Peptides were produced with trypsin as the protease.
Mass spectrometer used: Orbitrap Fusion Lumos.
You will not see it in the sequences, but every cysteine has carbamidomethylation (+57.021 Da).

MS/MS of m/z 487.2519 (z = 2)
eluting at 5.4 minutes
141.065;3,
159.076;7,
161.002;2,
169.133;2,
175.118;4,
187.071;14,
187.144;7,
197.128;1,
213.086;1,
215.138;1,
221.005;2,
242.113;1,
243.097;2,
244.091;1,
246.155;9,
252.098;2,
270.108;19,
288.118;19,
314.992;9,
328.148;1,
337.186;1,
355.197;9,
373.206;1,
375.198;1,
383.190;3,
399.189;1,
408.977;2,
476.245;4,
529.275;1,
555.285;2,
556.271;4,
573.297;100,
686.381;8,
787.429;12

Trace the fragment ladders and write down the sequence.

For the precursor at m/z 487.2519 in charge state 2+, the neutral mass is 972.489 Da.

y ladder, starting at 19.018 for water plus a proton, read from the C-terminus:
y1 175.118: +156.100 = R
y2 246.155: +71.037 = A
y3 375.198: +129.043 = E
y4 476.245: +101.047 = T
y5 573.297: +97.052 = P
y6 686.381: +113.084 = L/I
y7 787.429: +101.048 = T
Subtract the last y ion from the whole peptide (MH+): 186.07 = tentatively W, or A + D, or E + G, order unknown

The b ions, taken from the N-terminus, build up from a proton (1.007):
b 187.071: +186.064 = tentatively W, or A + D, or E + G, order unknown
b 288.118: +101.047 = T

Putting the steps together: [gap 186.064]TLPTEAR. This is not a full sequence. L stands for leucine or isoleucine, which have the same mass.

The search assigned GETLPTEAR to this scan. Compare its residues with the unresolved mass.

186.064 Da is GE, whose residues add up to 186.064.
The peptide's calculated mass is 972.488 Da.

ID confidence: almost certain, 99%
Peak identities: [(159.076, "a2"), (175.118, "y1"), (187.071, "b2"), (187.144, "int TL-CO"), (197.128, "int TL-H2O"), (215.138, "int TL"), (246.155, "y2"), (270.108, "b3-H2O"), (288.118, "b3"), (328.148, "int PTE"), (375.198, "y3"), (383.190, "b4-H2O"), (399.189, "int PTEA"), (476.245, "y4"), (555.285, "y5-H2O"), (556.271, "y5-NH3"), (573.297, "y5"), (686.381, "y6"), (787.429, "y7")]